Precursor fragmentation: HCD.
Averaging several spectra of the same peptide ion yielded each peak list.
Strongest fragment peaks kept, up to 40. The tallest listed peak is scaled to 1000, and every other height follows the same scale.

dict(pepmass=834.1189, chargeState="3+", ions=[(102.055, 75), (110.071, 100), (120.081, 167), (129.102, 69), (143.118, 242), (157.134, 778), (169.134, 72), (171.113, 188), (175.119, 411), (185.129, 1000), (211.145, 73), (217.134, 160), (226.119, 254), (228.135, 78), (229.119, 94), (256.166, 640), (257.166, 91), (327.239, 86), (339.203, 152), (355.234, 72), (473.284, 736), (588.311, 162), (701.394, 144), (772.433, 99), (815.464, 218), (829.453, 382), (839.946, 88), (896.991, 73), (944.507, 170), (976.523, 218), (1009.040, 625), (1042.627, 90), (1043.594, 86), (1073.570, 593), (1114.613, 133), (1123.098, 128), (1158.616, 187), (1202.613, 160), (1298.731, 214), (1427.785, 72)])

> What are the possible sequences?
  ALAVEPQILLLDEPFGALDAQVR + a sodium ion in place of a proton (+21.982 Da) (site open) (confidence 99%)

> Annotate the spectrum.
b2 (185.129), a2 (157.134), y4 (473.284), b3 (256.166), y10 (1073.570), y1 (175.119), y8 (829.453), int PQ (226.119), int AV-CO (143.118), y9 (976.523), b12 (1298.731), int AV (171.113), y21^2 (1158.616), imm(F) (120.081), y5 (588.311), y11 (1202.613), int PQI (339.203), y6 (701.394), y20^2 (1123.098), y7 (772.433), int LD (229.119), b3 isotope (257.166), a4 (327.239), int QV (228.135), imm(E) (102.055), b13 (1427.785), b4 (355.234)

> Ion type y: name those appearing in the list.
y1, y4, y5, y6, y7, y8, y9, y10, y11, y20 and y21.

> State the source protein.
Sulfate/thiosulfate import ATP-binding protein CysA (cysA, P16676), residues 150 to 172.